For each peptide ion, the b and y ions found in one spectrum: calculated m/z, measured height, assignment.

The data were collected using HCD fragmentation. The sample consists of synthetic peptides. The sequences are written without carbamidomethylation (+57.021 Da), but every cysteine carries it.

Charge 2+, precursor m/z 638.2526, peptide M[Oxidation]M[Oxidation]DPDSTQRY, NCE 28
182.081 2% <y1>
295.078 29% <b2>
338.182 7% <y2>
410.105 31% <b3>
433.704 12% <y7 2+>
466.241 8% <y3>
491.217 3% <y8 2+>
547.716 10% <b9 2+>
564.735 4% <y9 2+>
567.289 9% <y4>
622.185 6% <b5>
654.321 19% <y5>
709.217 2% <b6>
769.348 5% <y6>
866.400 100% <y7>
981.427 46% <y8>
1128.463 5% <y9>

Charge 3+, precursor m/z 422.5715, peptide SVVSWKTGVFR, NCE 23
175.119 3% <y1>
187.108 24% <b2>
286.176 4% <b3>
322.187 2% <y2>
354.214 3% <y6 2+>
373.208 2% <b4>
447.253 15% <y7 2+>
478.277 4% <y4>
490.769 35% <y8 2+>
540.303 100% <y9 2+>
579.325 11% <y5>
589.838 2% <y10 2+>
707.420 5% <y6>

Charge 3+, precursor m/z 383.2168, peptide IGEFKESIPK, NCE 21
147.113 1% <y1>
171.113 2% <b2>
244.166 12% <y2>
288.163 1% <b5 2+>
300.155 1% <b3>
351.213 1% <y6 2+>
352.684 1% <b6 2+>
357.250 1% <y3>
396.200 1% <b7 2+>
424.747 9% <y7 2+>
444.282 2% <y4>
447.224 1% <b4>
489.269 4% <y8 2+>
501.269 1% <b9 2+>
517.779 100% <y9 2+>
573.324 3% <y5>
575.319 1% <b5>
701.419 2% <y6>
791.393 6% <b7>
848.488 1% <y7>
904.477 1% <b8>

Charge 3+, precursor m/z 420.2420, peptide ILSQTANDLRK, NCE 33
147.113 9% <y1>
208.653 3% <y3 2+>
227.175 21% <b2>
266.166 1% <y4 2+>
303.214 8% <y2>
314.207 1% <b3>
323.188 5% <y5 2+>
358.706 5% <y6 2+>
409.230 16% <y7 2+>
416.298 58% <y3>
473.259 8% <y8 2+>
516.775 43% <y9 2+>
531.325 16% <y4>
543.314 1% <b5>
573.317 14% <y10 2+>
645.368 42% <y5>
716.405 55% <y6>
817.453 100% <y7>
945.511 6% <y8>
1032.543 7% <y9>

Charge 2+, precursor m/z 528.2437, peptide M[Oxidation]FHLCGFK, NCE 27
147.113 43% <y1>
294.181 11% <y2>
295.111 20% <b2>
351.203 18% <y3>
381.192 92% <y6 2+>
432.170 30% <b3>
454.726 17% <y7 2+>
511.233 49% <y4>
545.254 14% <b4>
624.317 67% <y5>
705.285 9% <b5>
761.376 100% <y6>
908.445 17% <y7>
909.375 27% <b7>